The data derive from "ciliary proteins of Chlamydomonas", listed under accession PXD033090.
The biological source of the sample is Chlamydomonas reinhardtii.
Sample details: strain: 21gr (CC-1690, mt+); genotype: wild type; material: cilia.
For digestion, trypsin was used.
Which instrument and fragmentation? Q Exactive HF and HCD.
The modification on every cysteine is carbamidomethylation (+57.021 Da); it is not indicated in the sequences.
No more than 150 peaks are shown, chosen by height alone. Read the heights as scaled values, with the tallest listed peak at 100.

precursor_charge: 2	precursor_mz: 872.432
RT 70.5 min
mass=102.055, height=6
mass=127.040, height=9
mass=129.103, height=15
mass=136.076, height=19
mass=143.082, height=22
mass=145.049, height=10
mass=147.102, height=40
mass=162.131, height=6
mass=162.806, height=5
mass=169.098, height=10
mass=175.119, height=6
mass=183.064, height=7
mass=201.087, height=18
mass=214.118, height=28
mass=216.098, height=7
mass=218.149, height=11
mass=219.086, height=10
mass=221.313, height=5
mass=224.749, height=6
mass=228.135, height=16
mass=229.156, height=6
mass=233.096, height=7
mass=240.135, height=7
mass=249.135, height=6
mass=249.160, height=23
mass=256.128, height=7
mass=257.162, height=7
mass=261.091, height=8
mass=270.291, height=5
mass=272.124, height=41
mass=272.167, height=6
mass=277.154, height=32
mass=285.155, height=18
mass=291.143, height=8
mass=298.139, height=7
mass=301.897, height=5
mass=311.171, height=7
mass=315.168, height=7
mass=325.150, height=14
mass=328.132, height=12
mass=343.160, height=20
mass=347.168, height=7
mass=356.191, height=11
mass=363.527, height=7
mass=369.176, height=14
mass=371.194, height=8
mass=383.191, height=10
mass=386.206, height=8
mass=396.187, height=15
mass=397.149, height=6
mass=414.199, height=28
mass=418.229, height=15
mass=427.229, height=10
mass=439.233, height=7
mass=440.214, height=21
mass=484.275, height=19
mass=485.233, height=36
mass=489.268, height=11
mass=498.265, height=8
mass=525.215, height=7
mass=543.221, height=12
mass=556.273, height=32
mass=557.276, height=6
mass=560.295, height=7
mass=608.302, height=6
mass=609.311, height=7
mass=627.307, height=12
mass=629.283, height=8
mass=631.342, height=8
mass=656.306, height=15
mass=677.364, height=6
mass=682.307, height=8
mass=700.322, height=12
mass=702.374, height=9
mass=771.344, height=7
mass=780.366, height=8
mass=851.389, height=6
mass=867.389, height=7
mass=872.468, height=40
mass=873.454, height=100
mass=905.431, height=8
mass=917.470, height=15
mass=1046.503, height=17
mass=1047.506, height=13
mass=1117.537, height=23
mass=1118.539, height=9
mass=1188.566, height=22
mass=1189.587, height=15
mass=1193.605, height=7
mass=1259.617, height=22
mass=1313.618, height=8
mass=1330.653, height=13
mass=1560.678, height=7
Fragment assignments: 102.055 [E immonium]; 129.103 [y1-H2O]; 143.082 [b2]; 214.118 [b3]; 218.149 [y2]; 272.124 [int(AAE)]; 285.155 [int(AAAA)]; 315.168 [a4]; 325.150 [b4-H2O]; 343.160 [b4]; 396.187 [b5-H2O]; 414.199 [b5]; 418.229 [y4]; 485.233 [b6]; 489.268 [y5]; 556.273 [b7]; 557.276 [b7 iso1]; 560.295 [y6]; 627.307 [b8]; 631.342 [y7]; 702.374 [y8]; 917.470 [y10]; 1046.503 [y11]; 1047.506 [y11 iso1]; 1117.537 [y12]; 1118.539 [y12 iso1]; 1188.566 [y13]; 1259.617 [y14]; 1313.618 [y15-NH3]; 1330.653 [y15]
Best hit: AAAEAAAAAESQAAAAAEAK (prob. 99%)
Calculated monoisotopic mass: 1742.8435 Da
Cleavages seen: 15 of 19
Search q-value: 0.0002